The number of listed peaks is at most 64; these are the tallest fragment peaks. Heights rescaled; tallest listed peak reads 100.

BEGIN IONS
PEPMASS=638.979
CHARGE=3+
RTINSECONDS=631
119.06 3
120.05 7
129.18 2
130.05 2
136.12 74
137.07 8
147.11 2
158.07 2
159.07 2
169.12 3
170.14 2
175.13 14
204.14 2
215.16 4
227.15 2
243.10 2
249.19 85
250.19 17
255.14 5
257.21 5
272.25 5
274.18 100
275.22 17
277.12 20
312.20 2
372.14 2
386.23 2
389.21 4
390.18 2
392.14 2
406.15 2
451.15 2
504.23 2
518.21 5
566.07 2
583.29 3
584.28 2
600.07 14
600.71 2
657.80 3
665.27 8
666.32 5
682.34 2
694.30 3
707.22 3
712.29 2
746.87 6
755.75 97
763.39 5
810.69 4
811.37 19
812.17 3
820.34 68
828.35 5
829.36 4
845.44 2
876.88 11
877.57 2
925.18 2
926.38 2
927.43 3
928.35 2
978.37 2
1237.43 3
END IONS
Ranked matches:
  YIEPVDRDVYFEDVR - near certain
Calculated monoisotopic mass: 1913.9159 Da
Share of listed intensity explained: 76%
Bond coverage: 12 of 14
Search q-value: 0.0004
Neutral mass: 1913.915 Da
Order taken from the database: P4-V5, R7-D8
Annotated peaks: y1 175.13, y2 274.18, y3 389.21, y4 518.21, y5 665.27, y6 828.35, y7 927.43, y9^2+ 600.07, y10^2+ 657.80, y12^2+ 755.75, y13^2+ 820.34, y14^2+ 876.88, b2 277.12, b3 406.15, y1-NH3 158.07, y2-NH3 257.21, a2 249.19, immonium F 120.05, immonium Y 136.12

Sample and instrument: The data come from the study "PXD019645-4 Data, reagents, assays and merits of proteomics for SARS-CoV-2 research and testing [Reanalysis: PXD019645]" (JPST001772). Cleaved with trypsin. Recorded on Orbitrap Fusion Lumos. Fragment tolerance: 0.5 m/z.